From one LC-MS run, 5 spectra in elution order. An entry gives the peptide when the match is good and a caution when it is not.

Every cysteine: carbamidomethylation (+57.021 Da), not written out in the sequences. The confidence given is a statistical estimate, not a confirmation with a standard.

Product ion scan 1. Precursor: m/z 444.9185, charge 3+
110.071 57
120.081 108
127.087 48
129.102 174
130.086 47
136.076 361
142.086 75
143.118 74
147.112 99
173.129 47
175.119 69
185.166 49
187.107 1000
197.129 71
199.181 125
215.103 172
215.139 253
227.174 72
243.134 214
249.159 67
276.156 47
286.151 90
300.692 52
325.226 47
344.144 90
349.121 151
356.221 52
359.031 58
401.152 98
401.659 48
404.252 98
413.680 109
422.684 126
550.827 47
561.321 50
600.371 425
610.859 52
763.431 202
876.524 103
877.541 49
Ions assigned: {"y1": 147.112, "y2": 276.156, "y3": 404.252, "y5": 600.371, "y5^2+": 300.692, "y6": 763.431, "y7": 876.524, "b2": 215.103, "b3": 344.144, "y1-18": 129.102, "y1-17": 130.086, "y9-18^2+": 550.827, "a2": 187.107, "int. PV": 197.129, "int. LL-28": 199.181, "int. EL-28": 215.139, "int. LL": 227.174, "int. EL": 243.134, "int. PVK": 325.226, "int. ELL": 356.221, "imm Y": 136.076}
Top hit: DVELLYPVKEK, 0.99
Calculated mass: 1331.7337 Da | Cleavages seen: 8 of 10 | Protein match: Epoxide hydrolase 1 (EPHX1, P07099) | Organism: Homo sapiens

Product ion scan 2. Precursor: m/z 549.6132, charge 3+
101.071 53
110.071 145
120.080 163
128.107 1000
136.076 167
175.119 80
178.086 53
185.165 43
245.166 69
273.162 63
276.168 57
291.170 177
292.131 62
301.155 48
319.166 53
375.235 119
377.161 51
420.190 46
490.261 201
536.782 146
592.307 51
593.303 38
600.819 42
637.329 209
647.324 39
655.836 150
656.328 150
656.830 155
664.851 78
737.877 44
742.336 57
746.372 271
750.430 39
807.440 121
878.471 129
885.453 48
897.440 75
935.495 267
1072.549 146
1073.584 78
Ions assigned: {"y1": 175.119, "y2": 276.168, "y3": 375.235, "y4": 490.261, "y5": 637.329, "y7": 807.440, "y8": 878.471, "y9": 935.495, "y10": 1072.549, "y10^2+": 536.782, "y11^2+": 600.819, "y12^2+": 664.851, "y13^2+": 746.372, "b2": 319.166, "y11-17^2+": 592.307, "y12-18^2+": 655.836, "y12-17^2+": 656.328, "b2-18": 301.155, "a1": 128.107, "a2": 291.170, "int. YQ": 292.131, "int. YQQ": 420.190, "imm Q": 101.071, "imm H": 110.071, "imm F": 120.080, "imm Y": 136.076, "y12-17^2+ 13C": 656.830}
Top hit: (ac)-LYQQHGAGLFDVTR, 0.99
Calculated mass: 1645.8213 Da | Cleavages seen: 12 of 13 | Protein match: Tripeptidyl-peptidase 1 (TPP1, O14773) | Organism: Homo sapiens

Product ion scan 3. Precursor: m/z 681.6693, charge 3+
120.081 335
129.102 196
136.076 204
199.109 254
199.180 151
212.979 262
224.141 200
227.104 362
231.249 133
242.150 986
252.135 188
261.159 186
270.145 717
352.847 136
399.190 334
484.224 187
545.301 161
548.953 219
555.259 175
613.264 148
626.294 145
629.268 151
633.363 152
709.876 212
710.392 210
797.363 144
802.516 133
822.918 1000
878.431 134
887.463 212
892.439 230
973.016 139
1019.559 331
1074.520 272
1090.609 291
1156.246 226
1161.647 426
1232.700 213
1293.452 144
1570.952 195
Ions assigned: {"y5": 633.363, "y9": 1019.559, "y13^2+": 709.876, "y15^2+": 822.918, "y15^3+": 548.953, "b2": 270.145, "b3": 399.190, "y1-18": 129.102, "y16-18^2+": 878.431, "b2-18": 252.135, "a2": 242.150, "int. PEWA": 484.224, "int. PEWAA": 555.259, "int. PEWAAA": 626.294}
Top hit: (ac)-NLEPEWAAAASEVKEQTK, 0.60 or anything else, 0.40

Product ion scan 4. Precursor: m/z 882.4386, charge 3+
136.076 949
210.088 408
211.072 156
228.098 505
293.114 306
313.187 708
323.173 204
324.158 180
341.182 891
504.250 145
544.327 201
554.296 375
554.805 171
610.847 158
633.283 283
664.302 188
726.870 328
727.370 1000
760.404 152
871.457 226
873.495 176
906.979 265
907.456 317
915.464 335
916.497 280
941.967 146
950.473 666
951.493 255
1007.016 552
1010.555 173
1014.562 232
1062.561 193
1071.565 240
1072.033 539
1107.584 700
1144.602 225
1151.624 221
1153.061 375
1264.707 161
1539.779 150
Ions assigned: {"y4": 544.327, "y8": 915.464, "y17^2+": 950.473, "y18^2+": 1007.016, "y20^2+": 1153.061, "b2": 228.098, "b3": 341.182, "b4": 504.250, "b5": 633.283, "y17-17^2+": 941.967, "b2-18": 210.088, "b2-17": 211.072, "b3-18": 323.173, "b3-17": 324.158, "a3": 313.187, "int. YE": 293.114, "imm Y": 136.076}
Top hit: (ac)-QGLYELSASNFELHVAQGDHFIK, 0.90
Calculated mass: 2644.2922 Da | Cleavages seen: 7 of 22 | Protein match: Thioredoxin domain-containing protein 5 (TXNDC5, Q8NBS9) | Organism: Homo sapiens

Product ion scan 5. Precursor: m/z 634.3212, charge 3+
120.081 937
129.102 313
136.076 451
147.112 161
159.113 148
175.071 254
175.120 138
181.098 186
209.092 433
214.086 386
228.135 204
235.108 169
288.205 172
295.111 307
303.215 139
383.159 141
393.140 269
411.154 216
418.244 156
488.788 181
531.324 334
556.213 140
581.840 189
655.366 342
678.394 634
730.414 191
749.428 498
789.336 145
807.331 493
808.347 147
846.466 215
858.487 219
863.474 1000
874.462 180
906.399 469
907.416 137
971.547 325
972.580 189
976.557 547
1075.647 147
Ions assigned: {"y1": 147.112, "y2": 303.215, "y3": 418.244, "y4": 531.324, "y5": 678.394, "y6": 749.428, "y7": 863.474, "y8": 976.557, "y8^2+": 488.788, "y10^2+": 581.840, "y11^2+": 655.366, "y1-18": 129.102, "b2-17": 209.092, "b4-17": 411.154, "b7-18": 807.331, "b8-18": 906.399, "int. LN": 228.135, "int. FS": 235.108, "imm F": 120.081, "imm Y": 136.076}
Top hit: QPDSYFSVLNAFIDRK selected as M+1, 0.85 or anything else, 0.15
Calculated mass: 1898.9527 Da | Cleavages seen: 10 of 15 | Protein match: Cysteine protease ATG4B (ATG4B, Q9Y4P1) | Organism: Homo sapiens

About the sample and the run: Sample from Homo sapiens. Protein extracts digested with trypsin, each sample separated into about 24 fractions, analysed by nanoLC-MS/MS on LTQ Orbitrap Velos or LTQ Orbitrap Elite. Protease for the digest: trypsin. The fragmentation method was HCD.